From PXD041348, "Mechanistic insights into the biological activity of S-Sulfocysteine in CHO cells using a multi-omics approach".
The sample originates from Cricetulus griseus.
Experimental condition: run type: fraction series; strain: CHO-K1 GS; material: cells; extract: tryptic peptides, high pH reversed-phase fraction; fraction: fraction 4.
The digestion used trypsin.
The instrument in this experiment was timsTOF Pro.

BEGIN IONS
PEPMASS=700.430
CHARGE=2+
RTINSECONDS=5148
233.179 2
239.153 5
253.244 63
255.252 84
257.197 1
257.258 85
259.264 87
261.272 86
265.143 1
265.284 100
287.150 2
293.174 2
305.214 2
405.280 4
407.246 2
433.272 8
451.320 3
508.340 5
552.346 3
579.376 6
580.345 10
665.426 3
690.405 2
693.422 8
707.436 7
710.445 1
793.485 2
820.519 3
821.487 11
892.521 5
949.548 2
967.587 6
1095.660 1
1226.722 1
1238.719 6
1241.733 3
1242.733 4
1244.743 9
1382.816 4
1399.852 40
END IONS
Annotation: 451.320 is y1+ +K[TMTpro], 508.340 is y2+ +G, 579.376 is y3+ +A, 707.436 is y4+ +Q, 820.519 is y5+ +L, 967.587 is y6+ +F, 433.272 is b1+ +[TMTpro]-Q, 580.345 is b2+ +F, 693.422 is b3+ +L, 821.487 is b4+ +Q, 892.521 is b5+ +A, 949.548 is b6+ +G, 690.405 is y4-NH3+, 405.280 is a1+, 552.346 is a2+, 665.426 is a3+, 793.485 is a4+, 1399.852 is precursor+, 305.214 is tag ion
Candidate sequences:
- [TMTpro]-QFLQAGK[TMTpro] (fairly high)
Monoisotopic mass: 1398.8480 Da
Explained intensity: 19%
Backbone bonds with an ion: 6 of 6
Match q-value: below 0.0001
Species: Cricetulus griseus
Observed mass: 1398.845 Da
Order not shown by the fragments: none